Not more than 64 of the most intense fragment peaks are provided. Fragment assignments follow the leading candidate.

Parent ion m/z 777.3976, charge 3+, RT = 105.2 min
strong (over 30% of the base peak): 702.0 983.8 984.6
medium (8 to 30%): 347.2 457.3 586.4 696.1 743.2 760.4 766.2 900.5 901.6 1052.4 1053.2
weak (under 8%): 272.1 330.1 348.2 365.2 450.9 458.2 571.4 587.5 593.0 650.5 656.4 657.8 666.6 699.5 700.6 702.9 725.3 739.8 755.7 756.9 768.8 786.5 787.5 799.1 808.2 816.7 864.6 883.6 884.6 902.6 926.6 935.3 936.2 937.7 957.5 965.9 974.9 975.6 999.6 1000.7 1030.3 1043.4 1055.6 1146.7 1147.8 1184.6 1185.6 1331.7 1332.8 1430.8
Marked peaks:
457.3 → y3 +K[Carbamidomethyl]PR
586.4 → y4 +E
699.5 → y5 +L
786.5 → y6 +S
900.5 → y7 +N
450.9 → y7++
999.6 → y8 +V
1146.7 → y9 +F
983.8 → y16++
1052.4 → y17++ +H
702.0 → y17+++
365.2 → b3 +NIH
926.6 → b8
1055.6 → b9 +E
1184.6 → b10 +E
593.0 → b10++
1331.7 → b11 +F
1430.8 → b12 +V
937.7 → b16++
883.6 → y7-NH3
347.2 → b3-H2O
696.1 → y17-H2O+++ or y17-NH3+++
458.2 → y3 isotope
587.5 → y4 isotope
700.6 → y5 isotope
787.5 → y6 isotope
901.6 → y7 isotope
1000.7 → y8 isotope
1147.8 → y9 isotope
1332.8 → b11 isotope
Ranked matches:
1. NIHPTYSLEEFVNSLEK[Carbamidomethyl]PR (moderate)
2. NIHPTYSLEEFVNSLE[Carbamidomethyl]KPR (very low)
Protein's organism: Staphylococcus aureus
Precursor neutral mass: 2329.171 Da

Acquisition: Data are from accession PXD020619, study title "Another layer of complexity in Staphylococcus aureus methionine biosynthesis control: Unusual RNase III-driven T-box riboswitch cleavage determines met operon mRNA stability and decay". The sample was prepared from Staphylococcus aureus subsp. aureus str. Newman. The sample: strain: Newman; material: cells; medium: chemically defined medium without methionine; treatment: methionine addition after methionine deprivation; dose: 10 mM methionine; time: 240 min after methionine addition; method: Orbitrap Elite, label-free. Proteins were subjected to digestion with trypsin. The fragments were produced by CID. MS2 resolution: low (0.5 m/z tolerance).